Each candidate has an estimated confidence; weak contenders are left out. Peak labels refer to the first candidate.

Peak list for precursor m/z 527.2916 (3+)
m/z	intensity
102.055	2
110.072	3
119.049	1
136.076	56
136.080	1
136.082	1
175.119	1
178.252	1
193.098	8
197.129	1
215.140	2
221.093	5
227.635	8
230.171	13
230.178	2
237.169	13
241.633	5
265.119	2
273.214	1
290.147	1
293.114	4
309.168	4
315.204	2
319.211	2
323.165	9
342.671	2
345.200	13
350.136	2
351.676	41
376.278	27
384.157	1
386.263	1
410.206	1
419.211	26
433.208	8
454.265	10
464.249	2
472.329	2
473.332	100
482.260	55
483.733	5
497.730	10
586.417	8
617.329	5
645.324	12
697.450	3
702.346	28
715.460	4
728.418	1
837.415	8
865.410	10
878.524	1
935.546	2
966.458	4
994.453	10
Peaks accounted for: y1 (376.28), y2 (473.33), y2++ (237.17), y3 (586.42), y4 (715.46), y5 (878.52), y6 (935.55), b1 (345.20), b2 (482.26), b2++ (241.63), b3 (645.32), b3++ (323.17), b4 (702.35), b4++ (351.68), b5 (865.41), b5++ (433.21), b6 (994.45), b6++ (497.73), y4-H2O (697.45), b2-H2O (464.25), b4-H2O++ (342.67), a2 (454.27), a3 (617.33), a5 (837.42), a6 (966.46), internal YG-CO (193.10), internal YG (221.09), internal YE-CO (265.12), internal YE (293.11), internal GYE (350.14), internal YGY (384.16), E immonium (102.06), H immonium (110.07), Y immonium (136.08), whole tag (230.17)
Leading candidate: (tmt)-DHYGYELPK(tmt)
ID confidence: 99%
Could also be: -
Chemical formula: C68[13C]8H112N14[15N]2O20; Calculated mass: 1578.8448 Da; Error: +5.2 ppm; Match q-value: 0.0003; Measured neutral mass: 1578.853 Da

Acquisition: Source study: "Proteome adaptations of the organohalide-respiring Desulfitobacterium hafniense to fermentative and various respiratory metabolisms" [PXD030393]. Origin (species): Desulfitobacterium hafniense DCB-2. Experimental condition: strain: DCB-2; material: cells; extract: OFF-Gel peptide fraction; fraction: 05. The peptides come from proteins digested with trypsin. Instrument: Orbitrap Fusion Lumos; fragmentation: HCD.